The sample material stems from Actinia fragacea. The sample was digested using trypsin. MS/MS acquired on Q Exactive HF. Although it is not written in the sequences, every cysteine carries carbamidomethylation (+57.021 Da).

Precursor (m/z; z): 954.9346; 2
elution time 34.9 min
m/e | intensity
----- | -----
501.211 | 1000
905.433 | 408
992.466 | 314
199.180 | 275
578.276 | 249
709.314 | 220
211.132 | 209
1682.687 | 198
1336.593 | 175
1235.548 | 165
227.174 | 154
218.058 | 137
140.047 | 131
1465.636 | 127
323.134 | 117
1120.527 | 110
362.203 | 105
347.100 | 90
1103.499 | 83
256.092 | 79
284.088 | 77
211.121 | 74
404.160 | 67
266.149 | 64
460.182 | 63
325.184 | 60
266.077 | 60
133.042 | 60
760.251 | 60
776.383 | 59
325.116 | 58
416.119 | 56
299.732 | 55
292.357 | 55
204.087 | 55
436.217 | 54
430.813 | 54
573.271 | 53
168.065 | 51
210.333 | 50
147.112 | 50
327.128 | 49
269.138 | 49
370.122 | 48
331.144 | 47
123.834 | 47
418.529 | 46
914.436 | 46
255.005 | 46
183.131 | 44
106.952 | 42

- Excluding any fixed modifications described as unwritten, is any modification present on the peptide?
  No reportable modification.

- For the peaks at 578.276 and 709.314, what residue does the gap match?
  Gap of 131.038 observed, consistent with residue mass 131.040 for methionine (M).

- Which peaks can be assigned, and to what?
  147.112 y1+ +K; 362.203 y3+ +SQ; 578.276 y5+ +SE; 709.314 y6+ +M; 905.433 y8+ +PV; 992.466 y9+ +S; 1120.527 y10+ +Q; 1235.548 y11+ +D; 1336.593 y12+ +T; 1465.636 y13+ +E; 1682.687 y15+ +GC; 227.174 b2+ +II; 573.271 b5+ +GCE; 1103.499 y10-NH3+; 199.180 a2+; 218.058 int. GC; 331.144 int. IGC; 347.100 int. GCE; 460.182 int. IGCE; 133.042 imm. C(cam)

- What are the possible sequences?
  IIGCETDQSPVMSESQK - 0.99

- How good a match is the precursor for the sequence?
  m/z (calc) = 954.9375; error = -3.1 ppm.

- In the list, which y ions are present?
  y1, y3, y5, y6, y8, y9, y10, y11, y12, y13 and y15.

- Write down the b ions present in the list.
  b2 and b5.

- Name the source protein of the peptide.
  L-serine deaminase (LOC116295881, A0A6P8HTH8, Actinia tenebrosa), residues 204 to 220.